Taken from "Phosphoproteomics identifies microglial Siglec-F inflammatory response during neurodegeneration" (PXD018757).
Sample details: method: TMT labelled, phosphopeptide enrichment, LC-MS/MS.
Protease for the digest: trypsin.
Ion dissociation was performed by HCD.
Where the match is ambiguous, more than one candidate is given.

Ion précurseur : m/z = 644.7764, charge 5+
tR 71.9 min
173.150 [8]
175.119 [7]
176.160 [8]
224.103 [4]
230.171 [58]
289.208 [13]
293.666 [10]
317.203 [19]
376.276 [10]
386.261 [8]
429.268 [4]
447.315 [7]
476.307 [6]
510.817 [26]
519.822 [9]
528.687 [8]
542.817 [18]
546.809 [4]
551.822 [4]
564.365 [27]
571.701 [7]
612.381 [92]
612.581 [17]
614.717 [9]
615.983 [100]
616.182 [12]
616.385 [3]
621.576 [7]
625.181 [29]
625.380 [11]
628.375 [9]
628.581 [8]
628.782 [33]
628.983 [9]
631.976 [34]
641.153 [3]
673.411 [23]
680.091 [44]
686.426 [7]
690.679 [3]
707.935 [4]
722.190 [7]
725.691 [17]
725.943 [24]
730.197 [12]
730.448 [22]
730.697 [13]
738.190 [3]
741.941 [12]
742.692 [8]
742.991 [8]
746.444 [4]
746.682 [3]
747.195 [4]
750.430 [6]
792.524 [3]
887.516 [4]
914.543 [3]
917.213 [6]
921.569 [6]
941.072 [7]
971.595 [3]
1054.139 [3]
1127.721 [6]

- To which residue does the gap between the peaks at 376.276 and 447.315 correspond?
  The peaks are 71.039 apart, matching alanine (A) with residue mass 71.037.

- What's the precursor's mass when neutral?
  3218.846 Da, where the mass equals 5 times (m/z − 1.00728).

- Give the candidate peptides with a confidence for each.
  (+229.16)-SPM(+15.99)PK(+229.16)S(+79.97)PVEEVK(+229.16)PK(+229.16)PEAK(+229.16), probability 0.99

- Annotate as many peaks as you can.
  whole tag 230.171
y12+++ 680.091
precursor-CH4SO^5 631.976
precursor-H3PO4^5 625.181
y6++ 564.365
y4 673.411
b1 317.203
b6-H3PO4++ 542.817
a1 289.208
precursor-H3PO4^5 iso1 625.380
y1 376.276
y10+++ 614.717
a2 386.261
y7++ 742.991
y8+++ 528.687
y9+++ 571.701
y2 447.315
y10++ 921.569
y6 1127.721
y13-H3PO4++ 1054.139
y8++ 792.524

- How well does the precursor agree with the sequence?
  Theoretical m/z 644.7746; mass error +2.9 ppm.

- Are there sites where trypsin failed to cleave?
  1, namely after K5.

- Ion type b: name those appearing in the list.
  b1.

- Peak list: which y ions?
  y1, y2, y4, y6, y7, y8, y9, y10 and y12.